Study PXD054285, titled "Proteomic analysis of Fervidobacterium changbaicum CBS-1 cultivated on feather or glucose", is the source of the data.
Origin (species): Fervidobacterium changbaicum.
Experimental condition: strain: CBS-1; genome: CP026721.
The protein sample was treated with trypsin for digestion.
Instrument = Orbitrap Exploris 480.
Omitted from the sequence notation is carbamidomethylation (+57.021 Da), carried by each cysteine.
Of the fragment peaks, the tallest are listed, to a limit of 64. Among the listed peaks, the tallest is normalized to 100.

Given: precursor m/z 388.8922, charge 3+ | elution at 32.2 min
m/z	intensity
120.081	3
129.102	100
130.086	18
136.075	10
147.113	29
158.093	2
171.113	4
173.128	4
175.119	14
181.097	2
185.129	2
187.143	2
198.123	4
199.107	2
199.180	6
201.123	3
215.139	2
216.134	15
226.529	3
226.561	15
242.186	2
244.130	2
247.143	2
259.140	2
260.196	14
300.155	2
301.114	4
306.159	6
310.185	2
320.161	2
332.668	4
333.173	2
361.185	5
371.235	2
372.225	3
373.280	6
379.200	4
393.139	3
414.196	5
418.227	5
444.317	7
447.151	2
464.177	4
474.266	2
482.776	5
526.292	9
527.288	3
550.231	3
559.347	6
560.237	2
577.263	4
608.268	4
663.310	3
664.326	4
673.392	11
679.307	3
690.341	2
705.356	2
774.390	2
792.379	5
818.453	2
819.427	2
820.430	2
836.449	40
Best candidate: LSKYNDALLK
Est. probability: 0.99
Other candidates: none
PTMs: none; Elemental formula: C53H89N13O16; Theoretical neutral mass: 1163.6550 Da; Intensity explained: 72%; Bond coverage: 9 of 9
Peaks accounted for:
y1	147.113
y2	260.196
y3	373.280
y3++	187.143
y4	444.317
y5	559.347
y6	673.392
y7	836.449
y8++	482.776
y9++	526.292
b2	201.123
y1-H2O	129.102
y1-NH3	130.086
y2-H2O	242.186
y7-NH3	819.427
b4-H2O	474.266
a2	173.128
internal AL	185.129
internal SK-H2O	198.123
internal SK	216.134
internal DAL	300.155
internal NDA	301.114
internal SKY-H2O	361.185
internal SKY	379.200
internal YND	393.139
internal NDAL	414.196
internal YNDA	464.177
imm. Y	136.075